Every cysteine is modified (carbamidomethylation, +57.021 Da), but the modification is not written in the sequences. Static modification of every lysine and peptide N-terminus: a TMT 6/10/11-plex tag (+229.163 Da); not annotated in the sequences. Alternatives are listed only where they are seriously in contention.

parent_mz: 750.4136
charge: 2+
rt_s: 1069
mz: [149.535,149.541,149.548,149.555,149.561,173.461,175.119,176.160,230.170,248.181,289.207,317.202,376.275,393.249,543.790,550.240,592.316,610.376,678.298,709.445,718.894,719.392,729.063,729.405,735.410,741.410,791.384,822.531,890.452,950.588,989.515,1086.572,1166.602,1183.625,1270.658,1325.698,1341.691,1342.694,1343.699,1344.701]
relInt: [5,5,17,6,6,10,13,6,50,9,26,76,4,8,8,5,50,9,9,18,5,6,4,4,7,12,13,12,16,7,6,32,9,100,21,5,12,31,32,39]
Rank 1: SPPVVIQCQSR (confidence 0.99)
Chemical formula: C61[13C]4H111N18[15N]O19S
Precursor error: -0.2 ppm
Cleavages seen: 8 of 10
Protein match: Cilia- and flagella-associated protein 47 (CFAP47, Q6ZTR5)
Location: 2897-2907
Organism: Homo sapiens
Precursor neutral mass: 1498.813 Da
Identified fragments: y1 = 175.119 | y4 = 550.240 | y5 = 678.298 | y6 = 791.384 | y7 = 890.452 | y8 = 989.515 | y9 = 1086.572 | y9++ = 543.790 | y10 = 1183.625 | y10++ = 592.316 | b1 = 317.202 | b4 = 610.376 | b5 = 709.445 | b6 = 822.531 | b7 = 950.588 | b10 = 1325.698 | y10-NH3 = 1166.602 | a1 = 289.207 | p-H2O++ = 741.410 | int(PPVV) = 393.249 | cleaved tag = 230.170

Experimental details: This one is from Homo sapiens. Recorded for this sample: material: sperm from semen; clinical group: normal. Digest: trypsin. MS instrument: Orbitrap Fusion | fragmentation: HCD.